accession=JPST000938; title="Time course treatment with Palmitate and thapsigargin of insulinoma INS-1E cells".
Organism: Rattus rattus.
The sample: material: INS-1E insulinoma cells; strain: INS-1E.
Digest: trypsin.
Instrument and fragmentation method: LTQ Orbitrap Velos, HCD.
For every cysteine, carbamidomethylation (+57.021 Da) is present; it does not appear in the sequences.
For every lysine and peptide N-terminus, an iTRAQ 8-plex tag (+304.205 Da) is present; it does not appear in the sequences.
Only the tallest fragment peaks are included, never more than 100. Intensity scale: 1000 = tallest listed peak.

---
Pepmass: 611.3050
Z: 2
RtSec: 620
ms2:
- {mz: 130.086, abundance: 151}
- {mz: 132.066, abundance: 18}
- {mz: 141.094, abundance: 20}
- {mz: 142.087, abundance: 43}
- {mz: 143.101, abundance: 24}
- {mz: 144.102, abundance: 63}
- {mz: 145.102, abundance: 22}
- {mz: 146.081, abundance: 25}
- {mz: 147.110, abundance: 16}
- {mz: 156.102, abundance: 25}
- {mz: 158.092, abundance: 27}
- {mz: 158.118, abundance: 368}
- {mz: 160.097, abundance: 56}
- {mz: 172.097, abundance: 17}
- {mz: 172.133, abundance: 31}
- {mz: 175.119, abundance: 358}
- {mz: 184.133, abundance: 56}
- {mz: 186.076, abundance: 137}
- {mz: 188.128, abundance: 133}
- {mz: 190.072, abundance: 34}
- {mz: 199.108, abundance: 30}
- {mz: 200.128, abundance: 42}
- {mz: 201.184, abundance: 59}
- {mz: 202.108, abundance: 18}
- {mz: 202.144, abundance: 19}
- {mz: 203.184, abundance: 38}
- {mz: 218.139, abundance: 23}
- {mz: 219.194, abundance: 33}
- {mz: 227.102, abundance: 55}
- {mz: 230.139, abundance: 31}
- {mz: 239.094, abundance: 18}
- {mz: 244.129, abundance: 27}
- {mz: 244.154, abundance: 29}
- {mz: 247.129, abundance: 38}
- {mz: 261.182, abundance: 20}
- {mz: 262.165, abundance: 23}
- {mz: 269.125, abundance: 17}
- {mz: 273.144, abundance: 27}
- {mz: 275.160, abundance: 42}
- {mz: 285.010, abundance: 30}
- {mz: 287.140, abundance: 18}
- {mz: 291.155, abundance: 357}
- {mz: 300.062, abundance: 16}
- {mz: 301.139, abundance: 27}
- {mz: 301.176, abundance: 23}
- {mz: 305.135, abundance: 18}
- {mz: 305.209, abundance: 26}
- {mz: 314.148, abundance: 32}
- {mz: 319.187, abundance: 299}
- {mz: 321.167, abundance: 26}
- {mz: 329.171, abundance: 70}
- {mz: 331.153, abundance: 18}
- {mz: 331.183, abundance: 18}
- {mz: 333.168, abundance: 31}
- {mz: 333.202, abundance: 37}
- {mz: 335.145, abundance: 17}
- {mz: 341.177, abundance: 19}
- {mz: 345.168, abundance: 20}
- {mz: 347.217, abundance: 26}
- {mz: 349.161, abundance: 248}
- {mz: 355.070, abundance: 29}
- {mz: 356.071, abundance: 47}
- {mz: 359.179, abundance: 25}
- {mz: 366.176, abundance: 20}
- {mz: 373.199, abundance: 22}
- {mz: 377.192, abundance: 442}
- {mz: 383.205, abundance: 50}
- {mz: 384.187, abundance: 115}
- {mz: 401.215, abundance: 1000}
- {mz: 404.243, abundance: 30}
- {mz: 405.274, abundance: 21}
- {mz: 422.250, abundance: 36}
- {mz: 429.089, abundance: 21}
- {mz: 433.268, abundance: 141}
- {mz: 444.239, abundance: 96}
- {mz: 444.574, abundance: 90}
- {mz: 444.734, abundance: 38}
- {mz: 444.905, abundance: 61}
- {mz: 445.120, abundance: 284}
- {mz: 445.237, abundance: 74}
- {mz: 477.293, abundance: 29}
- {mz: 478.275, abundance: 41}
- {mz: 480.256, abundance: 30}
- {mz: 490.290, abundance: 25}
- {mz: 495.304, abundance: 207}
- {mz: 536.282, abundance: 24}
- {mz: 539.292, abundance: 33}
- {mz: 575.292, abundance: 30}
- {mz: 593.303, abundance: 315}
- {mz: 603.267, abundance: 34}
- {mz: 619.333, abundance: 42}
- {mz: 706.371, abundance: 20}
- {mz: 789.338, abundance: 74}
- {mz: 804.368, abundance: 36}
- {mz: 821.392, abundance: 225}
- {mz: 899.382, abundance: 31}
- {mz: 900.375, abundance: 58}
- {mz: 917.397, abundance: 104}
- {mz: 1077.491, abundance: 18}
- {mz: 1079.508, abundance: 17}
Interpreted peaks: y3 401.215, y1 175.119, b5 821.392, b1 433.268, y3-NH3 384.187, y7 789.338, y3-H2O 383.205, b3 619.333, b5-NH3 804.368, y5 603.267, y1-NH3 158.092, tag ion 305.209, b2 490.290, a1 405.274, b4 706.371, y2-NH3 287.140
Assignment: QGESDPER
Estimated confidence: 99%
Calculated mass: 1220.5940 Da
Share of listed intensity explained: 29%
Neutral mass: 1220.595 Da
Residues whose order the peaks leave open: P6-E7